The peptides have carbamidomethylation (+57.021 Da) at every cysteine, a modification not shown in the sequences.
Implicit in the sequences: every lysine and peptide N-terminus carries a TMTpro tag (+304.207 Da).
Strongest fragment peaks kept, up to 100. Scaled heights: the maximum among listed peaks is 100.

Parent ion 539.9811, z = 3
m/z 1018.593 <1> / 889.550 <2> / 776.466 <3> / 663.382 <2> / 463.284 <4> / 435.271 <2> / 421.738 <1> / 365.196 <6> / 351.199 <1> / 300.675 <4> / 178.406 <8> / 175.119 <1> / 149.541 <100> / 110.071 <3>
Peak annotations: [(175.119, "y1 +R"), (435.271, "y3 +FI"), (663.382, "y5 +LD"), (776.466, "y6 +I"), (889.550, "y7 +I"), (1018.593, "y8 +E"), (463.284, "b2 +SA"), (300.675, "b3++ +H"), (365.196, "b4++ +E"), (421.738, "b5++ +I"), (110.071, "immonium H")]
Possible identities:
- SAHEIILDFIR, 99%
PTMs: only the fixed ones
Matched intensity: 22%
Bonds covered: 7 of 10
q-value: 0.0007

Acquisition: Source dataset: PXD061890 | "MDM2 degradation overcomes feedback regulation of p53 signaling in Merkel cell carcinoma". The sample is from Homo sapiens. The digest was prepared with trypsin. Recorded with HCD fragmentation (instrument: Orbitrap Fusion Lumos).